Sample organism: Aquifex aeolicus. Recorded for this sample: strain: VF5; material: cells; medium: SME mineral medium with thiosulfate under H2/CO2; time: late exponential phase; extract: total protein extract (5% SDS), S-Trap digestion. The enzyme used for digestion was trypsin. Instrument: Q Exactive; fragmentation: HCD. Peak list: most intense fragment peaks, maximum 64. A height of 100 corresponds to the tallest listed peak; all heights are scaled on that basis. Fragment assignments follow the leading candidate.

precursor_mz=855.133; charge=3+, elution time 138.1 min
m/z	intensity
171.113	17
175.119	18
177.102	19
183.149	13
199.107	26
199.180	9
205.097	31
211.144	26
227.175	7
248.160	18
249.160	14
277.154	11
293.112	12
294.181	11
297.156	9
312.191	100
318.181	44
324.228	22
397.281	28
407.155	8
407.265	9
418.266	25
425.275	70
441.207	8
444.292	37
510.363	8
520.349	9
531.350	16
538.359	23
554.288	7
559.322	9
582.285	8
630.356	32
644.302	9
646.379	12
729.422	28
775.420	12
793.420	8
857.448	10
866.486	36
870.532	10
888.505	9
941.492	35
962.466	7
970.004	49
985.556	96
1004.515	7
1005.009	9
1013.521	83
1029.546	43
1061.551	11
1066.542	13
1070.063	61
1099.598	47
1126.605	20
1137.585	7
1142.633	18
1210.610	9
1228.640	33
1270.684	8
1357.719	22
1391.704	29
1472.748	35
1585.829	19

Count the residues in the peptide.
24 residues long.

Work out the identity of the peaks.
a2	171.113
y1	175.119
int(PL-CO)	183.149
b2	199.107
int(LI-CO)	199.180
int(PL)	211.144
int(LI)	227.175
int(IY-CO)	249.160
int(IY)	277.154
b3-H2O	294.181
int(PAQ)	297.156
b3	312.191
int(PLI)	324.228
a4	397.281
b4-H2O	407.265
b4	425.275
y4	444.292
a5	510.363
b5-H2O	520.349
b5	538.359
y5	559.322
y6	630.356
y7	729.422
y14(2+)	793.420
y15(2+)	857.448
y8	866.486
y17(2+)	941.492
y18(2+)	970.004
y19-H2O(2+)	1004.515
y19-NH3(2+)	1005.009
y19(2+)	1013.521
y9	1029.546
y20-NH3(2+)	1061.551
y20(2+)	1070.063
y21(2+)	1126.605
y10	1142.633
y11	1270.684
y12	1357.719
y13	1472.748
y14	1585.829

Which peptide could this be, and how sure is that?
1) TPLIISGPAQIDSQIYHVADAVVR (very high)
Probable co-eluting peptide: GFLYENPLEDIGITK [z=2] - b2 205.097, y2 248.160, b3 318.181, y4 418.266, y5 531.350, y6 646.379, y7 775.420, y8 888.505, y9 985.556, y10 1099.598, y11 1228.640, y12 1391.704